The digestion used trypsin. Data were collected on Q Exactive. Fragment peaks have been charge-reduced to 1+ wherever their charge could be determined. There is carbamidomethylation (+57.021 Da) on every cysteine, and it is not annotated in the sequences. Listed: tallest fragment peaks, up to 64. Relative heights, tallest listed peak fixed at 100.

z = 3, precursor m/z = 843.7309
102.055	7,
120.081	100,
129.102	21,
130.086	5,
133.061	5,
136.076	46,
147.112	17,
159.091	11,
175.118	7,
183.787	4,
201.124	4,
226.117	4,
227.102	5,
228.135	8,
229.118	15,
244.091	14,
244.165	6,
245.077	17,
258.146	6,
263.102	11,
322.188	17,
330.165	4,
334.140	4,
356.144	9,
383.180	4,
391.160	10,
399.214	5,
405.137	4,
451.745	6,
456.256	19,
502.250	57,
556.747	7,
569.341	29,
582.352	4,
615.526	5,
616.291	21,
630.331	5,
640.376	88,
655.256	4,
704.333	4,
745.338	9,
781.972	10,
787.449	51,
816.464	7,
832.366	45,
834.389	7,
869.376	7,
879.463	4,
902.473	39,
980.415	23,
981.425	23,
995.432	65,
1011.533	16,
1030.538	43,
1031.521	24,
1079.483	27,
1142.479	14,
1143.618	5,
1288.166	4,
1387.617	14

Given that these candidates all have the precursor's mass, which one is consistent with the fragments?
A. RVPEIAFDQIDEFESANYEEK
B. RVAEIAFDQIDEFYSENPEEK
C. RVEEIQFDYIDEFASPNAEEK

B
Matching b and y ions: 1 for A, 14 for B and 3 for C.

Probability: 0.99
Assigned peaks: 102.055 = Imm-E, 120.081 = b2-NH3²⁺, 129.102 = y1-H2O, 130.086 = y1-NH3, 136.076 = Imm-Y, 147.112 = y1, 201.124 = int. ID-CO, 227.102 = int. PE, 229.118 = int. ID, 244.091 = int. DQ, 245.077 = int. DE, 258.146 = y2-H2O, 263.102 = int. FD, 334.140 = int. AFD, 356.144 = int. PEE, 391.160 = int. FDQ, 451.745 = b8²⁺, 456.256 = b4, 502.250 = y4, 569.341 = b5, 616.291 = y5, 640.376 = b6, 745.338 = y6, 787.449 = b7, 832.366 = y7, 902.473 = b8, 995.432 = y8, 1030.538 = b9, 1143.618 = b10